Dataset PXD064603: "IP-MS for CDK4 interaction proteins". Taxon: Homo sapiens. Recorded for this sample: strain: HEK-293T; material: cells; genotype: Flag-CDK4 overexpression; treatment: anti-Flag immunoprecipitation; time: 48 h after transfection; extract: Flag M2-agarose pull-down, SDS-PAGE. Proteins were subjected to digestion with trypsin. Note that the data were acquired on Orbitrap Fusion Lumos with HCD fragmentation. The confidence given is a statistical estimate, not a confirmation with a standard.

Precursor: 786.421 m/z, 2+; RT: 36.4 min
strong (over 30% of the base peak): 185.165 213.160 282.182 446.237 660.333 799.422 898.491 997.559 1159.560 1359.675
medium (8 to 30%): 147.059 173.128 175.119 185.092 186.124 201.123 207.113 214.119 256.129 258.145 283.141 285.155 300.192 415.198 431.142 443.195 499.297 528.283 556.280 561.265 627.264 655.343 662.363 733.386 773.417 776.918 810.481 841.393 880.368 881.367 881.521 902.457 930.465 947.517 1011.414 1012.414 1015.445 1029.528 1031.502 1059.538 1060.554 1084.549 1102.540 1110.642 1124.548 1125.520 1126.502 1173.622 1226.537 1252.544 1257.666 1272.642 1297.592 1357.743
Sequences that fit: {"LVSIGAEEIVDGNAK[Carbamidomethyl]": "toss-up, 40%"}
Observed mass: 1570.827 Da
Annotation: {"y11": 1159.56, "a2": 185.17, "b8": 799.42, "y13": 1359.68, "b3-H2O": 282.18, "b2": 213.16, "y4": 446.24, "y6": 660.33, "y9": 1031.50, "y8": 902.46, "b3": 300.19, "y5": 561.27, "SI-CO internal": 173.13, "y10": 1102.54, "y7": 773.42, "y2-NH3": 258.15, "y12": 1272.64, "SI internal": 201.12, "y1-H2O": 186.12}